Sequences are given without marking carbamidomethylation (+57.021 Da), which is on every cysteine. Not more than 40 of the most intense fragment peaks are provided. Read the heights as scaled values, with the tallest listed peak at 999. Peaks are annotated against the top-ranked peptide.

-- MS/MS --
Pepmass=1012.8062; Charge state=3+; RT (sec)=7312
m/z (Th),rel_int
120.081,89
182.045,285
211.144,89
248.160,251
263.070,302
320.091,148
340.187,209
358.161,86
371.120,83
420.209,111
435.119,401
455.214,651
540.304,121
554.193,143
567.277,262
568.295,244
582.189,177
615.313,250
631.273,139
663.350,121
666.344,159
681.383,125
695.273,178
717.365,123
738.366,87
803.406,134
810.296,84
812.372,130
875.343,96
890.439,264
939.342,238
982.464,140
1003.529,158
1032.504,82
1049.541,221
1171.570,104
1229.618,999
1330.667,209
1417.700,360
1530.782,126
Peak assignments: y2 +TK at 248.16 | y4 +GD at 420.21 | y5 +F at 567.28 | y6 +V at 666.34 | y7 +H at 803.41 | y8 +S at 890.44 | y9 +I at 1003.53 | y11 +PE at 1229.62 | y11++ at 615.31 | y12 +T at 1330.67 | y13 +S at 1417.70 | y14 +L at 1530.78 | y19++ at 1049.54 | y21++ +DE at 1171.57 | b2 +DM[Oxidation] at 263.07 | b3 +G at 320.09 | b4 +D at 435.12 | b5 +F at 582.19 | b6 +L at 695.27 | b7 +D at 810.30 | b8 +E at 939.34 | b4-CH4SO at 371.12 | b6-CH4SO at 631.27 | b8-CH4SO at 875.34 | a5 at 554.19 | int. PL at 211.14 | int. EPL at 340.19 | int. LDE at 358.16 | int. LDEP at 455.21 | int. PLEDI at 568.30 | int. PEISHV at 663.35 | int. PLEDIL at 681.38 | imm F at 120.08
ID: DM[Oxidation]GDFLDEPLEDILSTPEISHVFGDTK
Estimated confidence: 99%
Mods: oxidation on M2
Calculated mass: 3035.3958 Da
Matched intensity: 88%

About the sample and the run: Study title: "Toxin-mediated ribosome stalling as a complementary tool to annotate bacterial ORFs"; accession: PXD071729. The sample was obtained from Mycobacterium tuberculosis H37Rv. Cleavage enzyme: trypsin. Spectrometer: Orbitrap Eclipse.